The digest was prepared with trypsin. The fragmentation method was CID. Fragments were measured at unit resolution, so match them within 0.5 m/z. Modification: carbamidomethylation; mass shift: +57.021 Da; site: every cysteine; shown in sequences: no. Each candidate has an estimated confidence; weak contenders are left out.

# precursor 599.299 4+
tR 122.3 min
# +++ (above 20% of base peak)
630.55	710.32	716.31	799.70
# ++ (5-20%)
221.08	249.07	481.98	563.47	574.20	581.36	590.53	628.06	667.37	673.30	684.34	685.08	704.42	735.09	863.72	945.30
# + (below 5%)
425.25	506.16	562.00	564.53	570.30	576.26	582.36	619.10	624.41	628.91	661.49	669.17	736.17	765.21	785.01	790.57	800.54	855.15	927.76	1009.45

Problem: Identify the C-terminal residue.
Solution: Arginine (R).

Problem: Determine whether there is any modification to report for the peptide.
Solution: Nope.

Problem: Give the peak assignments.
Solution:
  425.25 y7²⁺
  481.98 y8²⁺
  563.47 y9²⁺
  628.06 y10²⁺
  684.34 y11²⁺
  735.09 y12²⁺
  799.70 y13²⁺
  863.72 y14²⁺
  945.30 y15²⁺
  630.55 y15³⁺
  716.31 y17³⁺
  249.07 b2
  506.16 b4
  669.17 b5
  710.32 y17-H2O³⁺
  221.08 a2
  667.37 y16-H2O³⁺ or y16-NH3³⁺

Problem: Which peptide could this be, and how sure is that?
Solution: TFEQYQETLEYILSHHVTR, probability 99%

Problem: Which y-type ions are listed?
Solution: y7, y8, y9, y10, y11, y12, y13, y14, y15 and y17.

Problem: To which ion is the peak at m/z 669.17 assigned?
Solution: m/z 669.17 is labelled b5, which refers to the first 5 residues (TFEQY), charge 1+.